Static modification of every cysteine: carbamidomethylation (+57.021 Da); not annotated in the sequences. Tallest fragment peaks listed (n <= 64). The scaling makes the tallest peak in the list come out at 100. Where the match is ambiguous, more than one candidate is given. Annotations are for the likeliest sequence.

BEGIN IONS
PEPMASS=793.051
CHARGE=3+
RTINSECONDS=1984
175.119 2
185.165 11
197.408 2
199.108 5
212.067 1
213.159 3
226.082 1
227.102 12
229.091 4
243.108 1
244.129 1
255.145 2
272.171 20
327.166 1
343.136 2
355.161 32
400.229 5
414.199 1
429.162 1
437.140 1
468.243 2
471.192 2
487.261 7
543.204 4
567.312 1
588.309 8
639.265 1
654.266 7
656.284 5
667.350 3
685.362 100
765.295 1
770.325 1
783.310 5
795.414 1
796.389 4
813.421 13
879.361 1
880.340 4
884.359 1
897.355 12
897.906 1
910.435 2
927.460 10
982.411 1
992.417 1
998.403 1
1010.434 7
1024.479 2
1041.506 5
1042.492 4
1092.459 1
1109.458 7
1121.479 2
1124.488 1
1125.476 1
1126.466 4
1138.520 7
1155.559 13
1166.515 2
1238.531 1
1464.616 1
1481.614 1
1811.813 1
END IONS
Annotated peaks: 175.119 y1 | 272.171 y2 | 400.229 y3 | 487.261 y4 | 588.309 y5 | 685.362 y6 | 813.421 y7 | 927.460 y8 | 1041.506 y9 | 1155.559 y10 | 213.159 b2 | 567.312 b5 | 255.145 y2-NH3 | 667.350 y6-H2O | 795.414 y7-H2O | 796.389 y7-NH3 | 910.435 y8-NH3 | 1024.479 y9-NH3 | 1138.520 y10-NH3 | 185.165 a2 | 199.108 int(PT) | 227.102 int(PE) | 229.091 int(NN) | 243.108 int(NQ) | 327.166 int(QPT) | 343.136 int(NNN) | 355.161 int(PEQ) | 414.199 int(QPTS) | 429.162 int(PSDE) | 471.192 int(NNNQ) | 543.204 int(PSDEN) | 656.284 int(PSDENI)
Assignment: LVPEQPSDENINNNQPTSQPR
Posterior probability: 99%
Modifications: none
Chemical formula: C98H157N31O38
Calculated mass: 2376.1306 Da
Protein match: Uncharacterized protein (SMACR_08540, A0A8S8ZXQ4)
Taxon: Sordaria macrospora
Observed mass: 2376.131 Da
Residues the ladder does not order: L1-V2, P3-Q5, P6-I11

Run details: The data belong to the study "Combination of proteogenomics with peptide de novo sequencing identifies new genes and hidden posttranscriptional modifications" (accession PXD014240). Sample species: Sordaria macrospora. Recorded for this sample: strain: R19027 (wild type); genotype: wild type; genome: PRJNA391581; material: mycelium; time: 7 days; medium: BMM liquid medium; method: trypsin digestion, pH 8. Digestion protease: trypsin.